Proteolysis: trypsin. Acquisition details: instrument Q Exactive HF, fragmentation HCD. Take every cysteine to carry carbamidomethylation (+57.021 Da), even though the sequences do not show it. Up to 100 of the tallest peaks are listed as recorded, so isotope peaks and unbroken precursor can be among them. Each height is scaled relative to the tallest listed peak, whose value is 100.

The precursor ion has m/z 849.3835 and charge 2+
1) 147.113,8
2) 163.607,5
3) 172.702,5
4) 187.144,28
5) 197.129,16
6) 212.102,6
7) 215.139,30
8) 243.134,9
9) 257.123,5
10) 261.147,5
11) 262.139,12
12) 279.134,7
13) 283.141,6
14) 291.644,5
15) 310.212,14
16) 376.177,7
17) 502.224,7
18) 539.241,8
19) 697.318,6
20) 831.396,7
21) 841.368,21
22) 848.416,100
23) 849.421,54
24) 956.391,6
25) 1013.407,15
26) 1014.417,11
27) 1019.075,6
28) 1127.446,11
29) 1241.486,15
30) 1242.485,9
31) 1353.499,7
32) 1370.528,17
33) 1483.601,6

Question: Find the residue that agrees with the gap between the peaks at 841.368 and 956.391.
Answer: The gap equals 115.023 and corresponds to aspartate (D), which has a residue mass of 115.027.

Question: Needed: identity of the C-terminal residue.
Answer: Lysine (K).

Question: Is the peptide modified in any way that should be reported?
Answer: No, none.

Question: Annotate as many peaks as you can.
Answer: 147.113 y1, 262.139 y2, 376.177 y3, 539.241 y4, 697.318 y6, 841.368 y8, 956.391 y9, 1013.407 y10, 1127.446 y11, 1241.486 y12, 1370.528 y13, 1483.601 y14, 215.139 b2, 1353.499 y13-17, 197.129 b2-18, 310.212 b3-18, 187.144 a2, 243.134 internal-IE, 1014.417 y10 iso1, 1242.485 y12 iso1

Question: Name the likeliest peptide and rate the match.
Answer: ITIENNGDGSGTYNDK
Confidence: secure

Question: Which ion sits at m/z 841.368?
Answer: Assignment for m/z 841.368: y8, i.e. the last 8 residues (GSGTYNDK), charge 1+.

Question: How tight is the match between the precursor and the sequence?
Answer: Against the calculated m/z of 849.3843, the error is -0.9 ppm.